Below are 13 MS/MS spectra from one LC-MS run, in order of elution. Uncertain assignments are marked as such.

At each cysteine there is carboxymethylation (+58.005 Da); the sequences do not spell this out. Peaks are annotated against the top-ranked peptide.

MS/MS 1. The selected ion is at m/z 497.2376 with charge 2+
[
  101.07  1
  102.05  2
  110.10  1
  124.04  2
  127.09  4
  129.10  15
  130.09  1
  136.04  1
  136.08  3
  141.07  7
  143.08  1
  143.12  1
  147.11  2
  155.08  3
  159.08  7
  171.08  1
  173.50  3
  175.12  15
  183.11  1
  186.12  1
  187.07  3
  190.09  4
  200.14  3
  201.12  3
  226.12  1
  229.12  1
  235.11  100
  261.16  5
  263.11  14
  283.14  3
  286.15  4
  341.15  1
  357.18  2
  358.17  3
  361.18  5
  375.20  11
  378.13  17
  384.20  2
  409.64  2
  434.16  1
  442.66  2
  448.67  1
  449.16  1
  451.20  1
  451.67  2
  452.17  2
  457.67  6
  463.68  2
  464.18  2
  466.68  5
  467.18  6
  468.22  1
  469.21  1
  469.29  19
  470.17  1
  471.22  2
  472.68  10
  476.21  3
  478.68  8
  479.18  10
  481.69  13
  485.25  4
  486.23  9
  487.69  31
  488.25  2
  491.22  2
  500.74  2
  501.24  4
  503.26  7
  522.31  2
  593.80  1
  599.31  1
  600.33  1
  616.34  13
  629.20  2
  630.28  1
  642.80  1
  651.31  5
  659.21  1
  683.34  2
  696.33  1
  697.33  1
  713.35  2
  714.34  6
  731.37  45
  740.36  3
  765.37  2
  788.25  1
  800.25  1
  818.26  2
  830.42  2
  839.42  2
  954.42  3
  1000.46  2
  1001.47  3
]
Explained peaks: 101.07 (Imm-Q), 129.10 (y1-H2O), 130.09 (y1-NH3), 136.04 (a1), 147.11 (y1), 201.12 (int. DL-CO), 229.12 (int. DL), 235.11 (a2), 261.16 (y2), 263.11 (b2), 357.18 (y6-H2O++), 358.17 (y3-NH3), 375.20 (y3), 378.13 (b3), 471.22 (int. DLQN), 485.25 (y4-H2O), 486.23 (y4-NH3), 491.22 (b4), 503.26 (y4), 599.31 (y5-NH3), 616.34 (y5), 713.35 (y6-H2O), 714.34 (y6-NH3), 731.37 (y6)
Shortlist:
1. M(+31.99)VDLQNNK | highly likely, 85%

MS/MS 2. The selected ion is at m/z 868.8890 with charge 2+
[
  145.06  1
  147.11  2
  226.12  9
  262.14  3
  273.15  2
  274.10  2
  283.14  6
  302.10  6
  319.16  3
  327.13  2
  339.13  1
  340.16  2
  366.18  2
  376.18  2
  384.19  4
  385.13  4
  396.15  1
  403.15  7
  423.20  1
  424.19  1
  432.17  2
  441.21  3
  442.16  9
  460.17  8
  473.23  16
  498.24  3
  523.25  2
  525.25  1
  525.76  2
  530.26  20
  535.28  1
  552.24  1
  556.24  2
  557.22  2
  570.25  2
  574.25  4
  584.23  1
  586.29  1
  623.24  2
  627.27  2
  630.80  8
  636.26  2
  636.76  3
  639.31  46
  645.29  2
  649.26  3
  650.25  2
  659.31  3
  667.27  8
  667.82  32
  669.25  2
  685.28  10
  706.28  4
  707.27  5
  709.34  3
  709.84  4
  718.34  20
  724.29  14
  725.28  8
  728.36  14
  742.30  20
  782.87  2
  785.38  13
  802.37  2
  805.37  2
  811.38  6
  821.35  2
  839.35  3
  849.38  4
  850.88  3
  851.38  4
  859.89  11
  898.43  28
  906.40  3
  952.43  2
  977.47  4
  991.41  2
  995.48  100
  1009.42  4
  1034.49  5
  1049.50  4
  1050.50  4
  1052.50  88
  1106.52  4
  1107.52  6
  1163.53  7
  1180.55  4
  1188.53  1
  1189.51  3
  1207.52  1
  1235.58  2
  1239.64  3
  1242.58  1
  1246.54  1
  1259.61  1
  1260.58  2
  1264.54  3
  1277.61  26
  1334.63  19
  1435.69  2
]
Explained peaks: 145.06 (int. SG), 147.11 (y1), 274.10 (b3), 283.14 (int. QGP), 340.16 (int. QGPG), 441.21 (y9-NH3++), 498.24 (y10++), 557.22 (b6), 667.27 (b7-H2O), 685.28 (b7), 724.29 (b8-H2O), 728.36 (y7), 742.30 (b8), 821.35 (b9-H2O), 839.35 (b9), 859.89 (p-H2O++), 898.43 (y9), 991.41 (b11-H2O), 995.48 (y10), 1009.42 (b11), 1052.50 (y11), 1163.53 (y12-NH3), 1180.55 (y12)
Shortlist:
1. GESGP(+15.99)P(+15.99)QGPGP(+15.99)QGP(+15.99)P(+15.99)GP(+15.99)K | less likely, 25%
2. GESGP(+15.99)P(+15.99)GQPGP(+15.99)QGP(+15.99)P(+15.99)GP(+15.99)K | less likely, 10%

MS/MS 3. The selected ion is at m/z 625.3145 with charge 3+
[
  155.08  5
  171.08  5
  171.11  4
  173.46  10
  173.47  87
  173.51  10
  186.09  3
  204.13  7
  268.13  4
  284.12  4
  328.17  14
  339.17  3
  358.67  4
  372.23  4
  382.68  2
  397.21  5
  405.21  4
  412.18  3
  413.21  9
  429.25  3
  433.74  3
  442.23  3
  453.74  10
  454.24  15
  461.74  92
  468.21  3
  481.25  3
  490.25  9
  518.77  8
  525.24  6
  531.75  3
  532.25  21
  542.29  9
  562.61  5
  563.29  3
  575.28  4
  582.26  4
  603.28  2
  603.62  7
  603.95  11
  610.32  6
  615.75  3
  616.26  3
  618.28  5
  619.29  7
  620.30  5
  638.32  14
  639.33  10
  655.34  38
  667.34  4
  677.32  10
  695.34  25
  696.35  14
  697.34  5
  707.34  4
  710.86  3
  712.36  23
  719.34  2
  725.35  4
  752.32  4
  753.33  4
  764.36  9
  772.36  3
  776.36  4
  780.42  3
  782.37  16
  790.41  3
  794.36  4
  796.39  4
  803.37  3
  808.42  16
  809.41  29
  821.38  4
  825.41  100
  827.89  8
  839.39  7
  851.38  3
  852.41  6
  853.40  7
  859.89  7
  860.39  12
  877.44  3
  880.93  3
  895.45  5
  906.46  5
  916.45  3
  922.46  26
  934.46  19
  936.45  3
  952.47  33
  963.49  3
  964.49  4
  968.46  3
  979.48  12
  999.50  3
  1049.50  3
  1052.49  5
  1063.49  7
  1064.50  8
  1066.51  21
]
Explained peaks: 155.08 (int. GP), 171.08 (int. GP(+15.99)), 171.11 (b2), 204.13 (y2), 268.13 (int. P(+15.99)GP), 284.12 (int. GP(+15.99)P(+15.99)), 328.17 (y7++), 339.17 (int. P(+15.99)GPA), 372.23 (y4), 397.21 (b4), 412.18 (int. P(+15.99)GPSG), 413.21 (y9++), 429.25 (y5), 442.23 (int. PSGIS), 461.74 (y10++), 468.21 (int. P(+15.99)P(+15.99)GPS), 490.25 (y11++), 542.29 (y6), 610.32 (a7), 620.30 (b7-H2O), 638.32 (b7), 655.34 (y7), 667.34 (a8), 677.32 (b8-H2O), 695.34 (b8), 710.86 (y16++), 712.36 (y8), 780.42 (a9), 790.41 (b9-H2O), 808.42 (b9), 825.41 (y9), 852.41 (y19++), 877.44 (b10-H2O), 880.93 (y20++), 895.45 (b10), 922.46 (y10), 934.46 (b11-H2O), 952.47 (b11), 979.48 (y11), 1066.51 (y12)
Shortlist:
1. IGP(+15.99)P(+15.99)GPSGISGPP(+15.99)GP(+15.99)P(+15.99)GPAGK | more likely than not, 70%

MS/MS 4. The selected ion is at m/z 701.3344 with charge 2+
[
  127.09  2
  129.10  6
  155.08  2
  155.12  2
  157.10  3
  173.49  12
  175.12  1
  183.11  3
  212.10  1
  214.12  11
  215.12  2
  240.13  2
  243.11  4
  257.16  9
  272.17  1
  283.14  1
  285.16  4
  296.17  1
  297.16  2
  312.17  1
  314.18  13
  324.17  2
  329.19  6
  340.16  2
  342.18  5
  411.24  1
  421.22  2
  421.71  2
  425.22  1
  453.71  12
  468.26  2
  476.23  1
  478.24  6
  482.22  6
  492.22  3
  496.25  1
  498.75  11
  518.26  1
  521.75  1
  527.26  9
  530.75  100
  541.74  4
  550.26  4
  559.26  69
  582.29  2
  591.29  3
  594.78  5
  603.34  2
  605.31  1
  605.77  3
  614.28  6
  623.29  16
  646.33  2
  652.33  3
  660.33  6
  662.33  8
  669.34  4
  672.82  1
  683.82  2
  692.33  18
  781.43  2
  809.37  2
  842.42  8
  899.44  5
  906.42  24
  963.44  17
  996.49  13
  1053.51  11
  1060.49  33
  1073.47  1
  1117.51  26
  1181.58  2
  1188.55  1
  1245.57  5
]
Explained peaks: 127.09 (int. GP-CO), 129.10 (a2), 155.08 (int. GP), 157.10 (b2), 175.12 (y1), 212.10 (int. GPG), 214.12 (b3), 257.16 (a4), 272.17 (y2), 283.14 (int. GAGP), 285.16 (b4), 312.17 (y3-NH3), 314.18 (a5), 324.17 (b5-H2O), 329.19 (y3), 342.18 (b5), 421.22 (b6-H2O), 421.71 (y8-CH4SO++), 453.71 (y8++), 468.26 (a7), 476.23 (y4), 478.24 (b7-H2O), 482.22 (y9++), 496.25 (b7), 498.75 (y10-CH4SO++), 527.26 (y11-CH4SO++), 530.75 (y10++), 559.26 (y11++), 591.29 (y13-CH4SO++), 594.78 (y12++), 623.29 (y13++), 646.33 (y6), 669.34 (p-CH4SO++), 672.82 (y14++), 692.33 (p-H2O++), 809.37 (y7), 842.42 (y8-CH4SO), 899.44 (y9-CH4SO), 906.42 (y8), 963.44 (y9), 996.49 (y10-CH4SO), 1053.51 (y11-CH4SO), 1060.49 (y10), 1073.47 (b12), 1117.51 (y11), 1181.58 (y13-CH4SO), 1188.55 (y12), 1245.57 (y13)
Shortlist:
1. GVGAGPGPM(+31.99)GLM(+15.99)GPR | highly likely, 90%

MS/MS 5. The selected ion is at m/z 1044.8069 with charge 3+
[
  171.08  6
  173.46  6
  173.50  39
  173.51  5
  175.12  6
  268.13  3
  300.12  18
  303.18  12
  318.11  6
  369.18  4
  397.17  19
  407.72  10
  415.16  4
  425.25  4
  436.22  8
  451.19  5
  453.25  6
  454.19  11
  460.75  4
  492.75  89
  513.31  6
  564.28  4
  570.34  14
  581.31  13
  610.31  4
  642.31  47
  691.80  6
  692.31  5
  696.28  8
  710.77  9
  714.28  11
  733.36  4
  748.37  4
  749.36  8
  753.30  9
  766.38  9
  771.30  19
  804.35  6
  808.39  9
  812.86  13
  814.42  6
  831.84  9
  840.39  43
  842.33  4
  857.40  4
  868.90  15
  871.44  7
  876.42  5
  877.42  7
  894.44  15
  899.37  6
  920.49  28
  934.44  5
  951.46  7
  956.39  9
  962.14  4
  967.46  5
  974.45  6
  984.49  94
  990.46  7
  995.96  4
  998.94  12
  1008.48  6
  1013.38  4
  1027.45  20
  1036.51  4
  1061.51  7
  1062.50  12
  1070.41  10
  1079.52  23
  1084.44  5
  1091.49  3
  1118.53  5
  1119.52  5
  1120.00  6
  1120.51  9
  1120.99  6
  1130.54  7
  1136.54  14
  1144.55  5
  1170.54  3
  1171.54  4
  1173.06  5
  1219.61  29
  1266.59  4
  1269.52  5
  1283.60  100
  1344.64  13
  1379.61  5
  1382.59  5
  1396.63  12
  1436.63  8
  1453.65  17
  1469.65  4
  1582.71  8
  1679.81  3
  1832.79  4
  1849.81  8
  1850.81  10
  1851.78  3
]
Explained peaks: 171.08 (int. GP(+15.99)), 175.12 (y1), 268.13 (int. GPP(+15.99)), 300.12 (int. P(+15.99)GE), 303.18 (y3), 318.11 (int. GP(+15.99)M(+15.99)), 397.17 (int. PP(+15.99)GE), 407.72 (y8++), 415.16 (int. P(+15.99)M(+15.99)GP), 425.25 (a5), 436.22 (y9++), 453.25 (b5), 460.75 (y10-CH4SO++), 492.75 (y10++), 513.31 (y5), 564.28 (b6-NH3), 570.34 (y6), 581.31 (b6), 642.31 (y13++), 748.37 (b8-H2O), 749.36 (b8-NH3), 766.38 (b8), 808.39 (y17-CH4SO++), 814.42 (y8), 840.39 (y17++), 868.90 (y18++), 871.44 (y9), 876.42 (b9-H2O), 877.42 (b9-NH3), 894.44 (b9), 920.49 (y10-CH4SO), 934.44 (b10-NH3), 951.46 (b10), 967.46 (y10-NH3), 984.49 (y10), 998.94 (y20++), 1008.48 (b11), 1027.45 (y21++), 1061.51 (b12-H2O), 1062.50 (b12-NH3), 1079.52 (b12), 1118.53 (b13-H2O), 1119.52 (b13-NH3), 1120.00 (y24++), 1120.51 (y24++ M+1), 1136.54 (b13), 1219.61 (y13-CH4SO), 1283.60 (y13), 1379.61 (b15-NH3), 1396.63 (b15), 1436.63 (b16-NH3), 1453.65 (b16), 1582.71 (y16), 1832.79 (b20-NH3), 1849.81 (b20), 1850.81 (b20 M+1)
Shortlist:
1. GPQGLQGQQGGAGP(+15.99)M(+15.99)GPP(+15.99)GEP(+15.99)GEP(+15.99)GPM(+15.99)GPIGAR | about even, 55%
2. GPQGLQGQQGGAGP(+15.99)M(+15.99)GPP(+15.99)GEP(+15.99)GEP(+15.99)GP(+15.99)MGPIGAR | less likely, 20%

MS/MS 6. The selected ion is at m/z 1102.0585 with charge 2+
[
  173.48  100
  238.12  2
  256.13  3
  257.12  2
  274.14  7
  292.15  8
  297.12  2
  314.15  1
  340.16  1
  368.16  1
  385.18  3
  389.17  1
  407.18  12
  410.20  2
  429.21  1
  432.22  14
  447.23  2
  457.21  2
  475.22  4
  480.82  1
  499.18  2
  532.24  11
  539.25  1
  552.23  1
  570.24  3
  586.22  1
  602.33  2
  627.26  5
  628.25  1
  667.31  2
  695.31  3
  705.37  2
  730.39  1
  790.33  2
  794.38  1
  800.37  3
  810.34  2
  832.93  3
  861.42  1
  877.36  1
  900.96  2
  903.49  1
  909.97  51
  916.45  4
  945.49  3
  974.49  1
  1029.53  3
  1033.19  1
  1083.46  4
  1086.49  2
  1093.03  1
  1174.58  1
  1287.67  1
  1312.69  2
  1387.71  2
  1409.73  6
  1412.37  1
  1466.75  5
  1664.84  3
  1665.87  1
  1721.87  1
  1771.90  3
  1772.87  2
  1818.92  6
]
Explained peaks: 238.12 (int. GPT-H2O), 256.13 (int. GPT), 257.12 (b3), 297.12 (b4-NH3), 314.15 (b4), 368.16 (b5-NH3), 385.18 (b5), 410.20 (int. PGPTG), 432.22 (y4), 539.25 (b7), 602.33 (y6), 705.37 (y14++), 730.39 (y7), 794.38 (b10), 832.93 (y17++), 900.96 (y19-H2O++), 909.97 (y19++), 916.45 (y9), 945.49 (y20++), 1029.53 (y10), 1174.58 (b14), 1287.67 (b15), 1312.69 (y13), 1409.73 (y14), 1466.75 (y15), 1664.84 (y17), 1721.87 (y18), 1771.90 (b20), 1818.92 (y19)
Shortlist:
1. GAQGAPGPTGPP(+15.99)GLIGEQGIP(+15.99)GSR | more likely than not, 70%

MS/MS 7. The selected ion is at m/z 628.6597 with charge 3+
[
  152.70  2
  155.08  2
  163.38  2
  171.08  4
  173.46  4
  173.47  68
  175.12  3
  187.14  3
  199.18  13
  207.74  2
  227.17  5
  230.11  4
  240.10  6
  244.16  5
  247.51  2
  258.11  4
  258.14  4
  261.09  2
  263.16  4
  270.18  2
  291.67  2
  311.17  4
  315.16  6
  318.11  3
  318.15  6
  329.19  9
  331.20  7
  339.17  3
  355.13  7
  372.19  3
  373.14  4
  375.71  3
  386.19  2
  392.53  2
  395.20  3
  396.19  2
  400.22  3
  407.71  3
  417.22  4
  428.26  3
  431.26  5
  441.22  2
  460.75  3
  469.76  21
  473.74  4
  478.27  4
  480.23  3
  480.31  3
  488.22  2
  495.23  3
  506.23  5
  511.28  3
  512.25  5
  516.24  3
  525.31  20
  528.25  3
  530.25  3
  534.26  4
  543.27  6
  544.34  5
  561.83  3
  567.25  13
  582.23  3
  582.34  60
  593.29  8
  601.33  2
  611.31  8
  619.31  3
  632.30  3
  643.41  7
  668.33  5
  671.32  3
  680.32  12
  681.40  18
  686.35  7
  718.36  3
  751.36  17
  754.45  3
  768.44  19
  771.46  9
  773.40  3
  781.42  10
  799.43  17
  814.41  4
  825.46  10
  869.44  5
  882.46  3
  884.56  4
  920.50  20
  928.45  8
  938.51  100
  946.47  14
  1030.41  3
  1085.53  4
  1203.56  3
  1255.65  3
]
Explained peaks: 155.08 (int. GP), 171.08 (int. P(+15.99)G), 175.12 (y1), 240.10 (int. P(+15.99)GS-H2O), 258.11 (int. P(+15.99)GS), 258.14 (b3), 263.16 (y5++), 291.67 (y6++), 311.17 (int. GPVG), 315.16 (b4), 318.11 (int. M(+15.99)P(+15.99)G), 318.15 (int. GLM(+15.99)), 329.19 (y3), 372.19 (int. GSQV), 375.71 (y8-H2O++), 417.22 (int. VGLM(+15.99)), 428.26 (y4), 460.75 (y10-H2O++), 469.76 (y10++), 512.25 (b6-H2O), 525.31 (y5), 530.25 (b6), 534.26 (y11-H2O++), 543.27 (y11++), 582.34 (y6), 611.31 (b7-H2O), 668.33 (b8-H2O), 681.40 (y7), 686.35 (b8), 768.44 (y8), 781.42 (b9-H2O), 799.43 (b9), 825.46 (y9), 920.50 (y10-H2O), 928.45 (b10-H2O), 938.51 (y10), 946.47 (b10), 1085.53 (y11), 1203.56 (b13), 1255.65 (y13)
Shortlist:
1. SGLGSQVGLM(+15.99)P(+15.99)GSVGPVGPR | highly likely, 90%

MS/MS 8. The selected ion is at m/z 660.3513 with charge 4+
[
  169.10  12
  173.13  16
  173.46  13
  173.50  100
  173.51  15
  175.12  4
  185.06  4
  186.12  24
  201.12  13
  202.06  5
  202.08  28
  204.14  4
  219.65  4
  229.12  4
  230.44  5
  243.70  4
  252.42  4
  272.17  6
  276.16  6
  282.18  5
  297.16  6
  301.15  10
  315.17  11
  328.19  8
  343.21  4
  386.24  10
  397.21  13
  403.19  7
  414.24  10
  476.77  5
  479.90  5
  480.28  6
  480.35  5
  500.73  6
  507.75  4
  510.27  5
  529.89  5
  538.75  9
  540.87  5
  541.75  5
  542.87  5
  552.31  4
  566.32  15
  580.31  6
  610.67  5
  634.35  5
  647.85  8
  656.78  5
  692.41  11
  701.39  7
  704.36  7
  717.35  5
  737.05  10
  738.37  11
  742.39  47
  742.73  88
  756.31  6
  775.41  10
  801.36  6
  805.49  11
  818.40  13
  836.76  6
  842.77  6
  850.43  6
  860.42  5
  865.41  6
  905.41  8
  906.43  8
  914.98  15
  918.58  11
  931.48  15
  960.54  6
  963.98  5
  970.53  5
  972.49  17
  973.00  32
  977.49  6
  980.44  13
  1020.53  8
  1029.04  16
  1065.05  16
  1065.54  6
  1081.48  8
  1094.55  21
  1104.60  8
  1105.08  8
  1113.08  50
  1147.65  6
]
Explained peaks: 173.13 (a2), 201.12 (b2), 276.16 (y2), 282.18 (int. PAI), 297.16 (b3-H2O), 301.15 (int. SNV), 315.17 (b3), 386.24 (a4), 397.21 (b4-NH3), 414.24 (b4), 704.36 (y6), 742.39 (y19+++), 742.73 (y19+++ M+1), 775.41 (y20+++), 818.40 (y7), 914.98 (y15++), 931.48 (y8), 963.98 (y16-NH3++), 972.49 (y16++), 973.00 (y16++ M+1), 1020.53 (y17-NH3++), 1029.04 (y17++), 1094.55 (y9), 1113.08 (y19++), 1147.65 (b11-H2O)
Shortlist:
1. ISNVPAIN(+0.98)NKLEHLYLNNNSIEK | highly likely, 85%
2. ISNVPAINN(+0.98)KLEHLYLNNNSIEK | less likely, 10%

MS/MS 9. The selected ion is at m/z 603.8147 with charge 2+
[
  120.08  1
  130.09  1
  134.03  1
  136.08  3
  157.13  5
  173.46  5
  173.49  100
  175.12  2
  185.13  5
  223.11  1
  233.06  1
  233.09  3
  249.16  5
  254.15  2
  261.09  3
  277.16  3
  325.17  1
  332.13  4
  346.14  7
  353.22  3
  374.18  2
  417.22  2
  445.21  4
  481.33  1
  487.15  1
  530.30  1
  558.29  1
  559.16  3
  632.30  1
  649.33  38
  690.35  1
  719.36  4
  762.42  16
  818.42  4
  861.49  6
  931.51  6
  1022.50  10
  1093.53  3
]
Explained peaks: 157.13 (a2), 175.12 (y1), 185.13 (b2), 325.17 (y5++), 332.13 (int. ACV), 346.14 (b3), 374.18 (int. CVL), 417.22 (a4), 445.21 (b4), 530.30 (a5), 558.29 (b5), 632.30 (y5-NH3), 649.33 (y5), 762.42 (y6), 861.49 (y7), 1022.50 (y8), 1093.53 (y9)
Shortlist:
1. IACVLPTLM(+31.99)R | highly likely, 85%

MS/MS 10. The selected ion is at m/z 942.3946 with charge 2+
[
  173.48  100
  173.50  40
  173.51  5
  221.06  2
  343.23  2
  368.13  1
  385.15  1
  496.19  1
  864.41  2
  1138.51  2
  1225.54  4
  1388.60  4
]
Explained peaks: 221.06 (b2), 343.23 (y3), 368.13 (b3), 496.19 (b4), 864.41 (y7), 1138.51 (y9), 1225.54 (y10), 1388.60 (y11)
Shortlist:
1. M(+31.99)GFQYSCIDDYQPVK | about even, 40%

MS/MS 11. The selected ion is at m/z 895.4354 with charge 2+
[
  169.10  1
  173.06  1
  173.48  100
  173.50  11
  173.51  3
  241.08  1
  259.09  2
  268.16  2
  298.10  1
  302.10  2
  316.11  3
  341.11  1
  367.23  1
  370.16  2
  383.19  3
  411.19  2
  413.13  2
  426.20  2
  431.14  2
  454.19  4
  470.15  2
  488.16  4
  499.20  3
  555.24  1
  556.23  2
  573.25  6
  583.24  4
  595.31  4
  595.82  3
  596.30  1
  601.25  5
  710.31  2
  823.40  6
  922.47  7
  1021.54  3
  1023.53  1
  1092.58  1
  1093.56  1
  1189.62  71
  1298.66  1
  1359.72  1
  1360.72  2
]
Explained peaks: 169.10 (int. PA), 173.06 (b2), 241.08 (int. EE-H2O), 259.09 (int. EE), 268.16 (int. GIP), 298.10 (int. EEG-H2O), 302.10 (b3), 316.11 (int. EEG), 367.23 (int. PAVV), 413.13 (b4-H2O), 431.14 (b4), 470.15 (b5-H2O), 488.16 (b5), 573.25 (a6), 583.24 (b6-H2O), 601.25 (b6), 710.31 (y6), 823.40 (y7), 922.47 (y8), 1021.54 (y9), 1189.62 (y11)
Shortlist:
1. GDEEGIPAVVIDM(+31.99)SGLR | highly likely, 85%

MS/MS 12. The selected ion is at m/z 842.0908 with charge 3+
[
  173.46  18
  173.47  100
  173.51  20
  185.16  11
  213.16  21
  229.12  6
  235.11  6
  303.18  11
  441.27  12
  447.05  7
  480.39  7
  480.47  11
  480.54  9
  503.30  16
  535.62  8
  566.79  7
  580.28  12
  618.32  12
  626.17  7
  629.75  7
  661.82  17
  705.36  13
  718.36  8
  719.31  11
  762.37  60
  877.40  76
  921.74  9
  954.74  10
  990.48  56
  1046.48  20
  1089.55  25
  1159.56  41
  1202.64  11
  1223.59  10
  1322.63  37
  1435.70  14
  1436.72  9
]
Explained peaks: 185.16 (a2), 213.16 (b2), 303.18 (y3), 441.27 (b4), 503.30 (y5), 618.32 (y6), 705.36 (y7), 762.37 (y8), 877.40 (y9), 990.48 (y10), 1046.48 (b10), 1089.55 (y11), 1159.56 (b11), 1202.64 (y12), 1322.63 (b12), 1435.70 (b13)
Shortlist:
1. IVLDPSGSM(+31.99)NIYLVLDGSDSIGAR | more likely than not, 80%

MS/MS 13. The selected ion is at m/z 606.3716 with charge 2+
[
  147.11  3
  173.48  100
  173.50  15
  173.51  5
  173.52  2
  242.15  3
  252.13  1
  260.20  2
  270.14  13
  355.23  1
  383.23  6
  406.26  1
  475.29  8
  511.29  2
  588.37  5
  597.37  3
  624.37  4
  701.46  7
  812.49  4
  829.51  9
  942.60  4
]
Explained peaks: 147.11 (y1), 242.15 (a2), 252.13 (b2-H2O), 260.20 (y2), 270.14 (b2), 355.23 (a3), 383.23 (b3), 406.26 (y7-H2O++), 475.29 (y4), 511.29 (b4), 588.37 (y5), 597.37 (p-H2O++), 624.37 (b5), 701.46 (y6), 812.49 (y7-NH3), 829.51 (y7), 942.60 (y8)
Shortlist:
1. (+27.99)-QLLQLLSQIK | highly likely, 90%

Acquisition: Sample from Sus scrofa. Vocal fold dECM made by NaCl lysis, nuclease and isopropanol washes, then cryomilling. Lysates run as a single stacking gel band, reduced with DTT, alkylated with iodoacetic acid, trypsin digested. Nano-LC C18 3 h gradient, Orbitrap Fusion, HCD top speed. Sample conditions: material: small intestinal submucosa; treatment: decellularized (commercial). The proteins underwent trypsin digestion. Which instrument? Orbitrap Fusion.